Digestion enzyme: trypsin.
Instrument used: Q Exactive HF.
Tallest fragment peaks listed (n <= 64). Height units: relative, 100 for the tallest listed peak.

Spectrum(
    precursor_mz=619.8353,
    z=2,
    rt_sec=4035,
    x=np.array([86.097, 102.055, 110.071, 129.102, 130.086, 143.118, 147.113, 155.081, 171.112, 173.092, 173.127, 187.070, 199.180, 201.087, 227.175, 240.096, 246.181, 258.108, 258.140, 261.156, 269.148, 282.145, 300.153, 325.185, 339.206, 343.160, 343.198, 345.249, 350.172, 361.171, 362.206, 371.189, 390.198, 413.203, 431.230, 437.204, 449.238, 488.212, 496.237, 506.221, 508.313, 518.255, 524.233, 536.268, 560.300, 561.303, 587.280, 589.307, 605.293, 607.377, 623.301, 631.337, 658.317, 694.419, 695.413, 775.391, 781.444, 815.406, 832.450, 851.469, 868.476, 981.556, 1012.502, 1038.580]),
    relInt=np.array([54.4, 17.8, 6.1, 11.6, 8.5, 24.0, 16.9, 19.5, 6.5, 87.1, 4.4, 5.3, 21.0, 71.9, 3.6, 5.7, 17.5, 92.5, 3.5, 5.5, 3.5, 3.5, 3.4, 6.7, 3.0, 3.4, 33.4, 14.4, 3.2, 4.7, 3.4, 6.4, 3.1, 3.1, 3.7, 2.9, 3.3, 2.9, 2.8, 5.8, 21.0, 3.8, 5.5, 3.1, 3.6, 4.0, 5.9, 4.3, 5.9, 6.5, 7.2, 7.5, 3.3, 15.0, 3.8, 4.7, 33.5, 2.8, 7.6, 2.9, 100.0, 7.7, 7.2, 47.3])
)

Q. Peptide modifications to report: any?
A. No, none.

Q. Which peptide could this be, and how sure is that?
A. AEGLSSSVYVVK [very high, 99%]

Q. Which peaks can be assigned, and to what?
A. y8 (868.476); b3 (258.108); a2 (173.092); b2 (201.087); immonium L/I (86.097); y10 (1038.580); y7 (781.444); a4 (343.198); int(GL-CO) (143.118); y4 (508.313); immonium E (102.055); y2 (246.181); y1 (147.113); y6 (694.419); y3 (345.249); y1-H2O (129.102); y1-NH3 (130.086); y9 (981.556); y5 (607.377); int(GL) (171.112); b4 (371.189); b3-H2O (240.096); int(EG) (187.070); int(SSSV) (361.171); int(EGL-H2O) (282.145); int(VYV) (362.206); int(EGL) (300.153); int(SVYV) (449.238); int(SVY) (350.172); int(SSVY) (437.204)
Probably co-isolated: LISC[Carbamidomethyl]HLGNGASIAAVEGGK [z=3] - b2 (227.175); y3 (261.156); y4 (390.198); y6 (560.300); y7 (631.337)